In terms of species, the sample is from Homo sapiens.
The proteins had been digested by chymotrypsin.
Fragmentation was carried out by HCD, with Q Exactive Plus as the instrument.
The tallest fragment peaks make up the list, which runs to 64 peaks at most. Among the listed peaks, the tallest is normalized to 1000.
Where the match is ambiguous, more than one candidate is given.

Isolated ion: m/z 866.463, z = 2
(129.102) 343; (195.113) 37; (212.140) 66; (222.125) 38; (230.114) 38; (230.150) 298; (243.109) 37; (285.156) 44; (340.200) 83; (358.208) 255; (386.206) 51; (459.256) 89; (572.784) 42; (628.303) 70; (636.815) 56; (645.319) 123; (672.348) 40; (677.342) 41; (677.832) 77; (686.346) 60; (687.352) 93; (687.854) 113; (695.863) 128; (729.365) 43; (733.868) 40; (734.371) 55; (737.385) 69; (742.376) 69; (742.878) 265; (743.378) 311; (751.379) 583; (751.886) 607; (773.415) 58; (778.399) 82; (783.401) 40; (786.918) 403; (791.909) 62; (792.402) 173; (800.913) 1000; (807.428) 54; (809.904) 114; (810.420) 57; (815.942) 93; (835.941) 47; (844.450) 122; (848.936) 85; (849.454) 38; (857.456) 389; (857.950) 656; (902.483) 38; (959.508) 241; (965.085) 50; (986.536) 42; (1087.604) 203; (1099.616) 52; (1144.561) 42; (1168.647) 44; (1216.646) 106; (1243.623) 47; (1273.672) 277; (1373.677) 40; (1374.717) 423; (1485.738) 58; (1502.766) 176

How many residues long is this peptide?
Number of residues: 15.

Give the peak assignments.
902.483: y7; 959.508: y8 +G; 1087.604: y9 +K; 1216.646: y10 +E; 1273.672: y11 +G; 1374.717: y12 +T; 687.854: y12 2+; 1502.766: y13 +Q; 751.886: y13 2+; 815.942: y14 2+ +K; 230.150: b2 +TK; 358.208: b3 +Q; 459.256: b4 +T; 645.319: b6 +GE; 773.415: b7 +K; 986.536: b9 +GR; 1099.616: b10 +I; 687.352: b12 2+ +C(+57.02)N; 751.379: b13 2+ +Q; 800.913: b14 2+ +V; 729.365: y6-NH3; 1485.738: y13-NH3; 743.378: y13-NH3 2+; 807.428: y14-NH3 2+; 212.140: b2-H2O; 340.200: b3-H2O; 742.376: b13-H2O 2+; 791.909: b14-H2O 2+; 792.402: b14-NH3 2+; 857.456: prec-H2O 2+; 857.950: prec-NH3 2+; 230.114: internal QT; 243.109: internal NQ

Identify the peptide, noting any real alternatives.
TKQTGEKGRIC(+57.02)NQVL [0.99]

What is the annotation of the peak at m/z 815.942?
It is y14 2+ at m/z 815.942: the last 14 residues (KQTGEKGRICNQVL), charge 2+.

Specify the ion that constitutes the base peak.
m/z 800.913 is identified as b14 2+, representing the first 14 residues (TKQTGEKGRICNQV), charge 2+.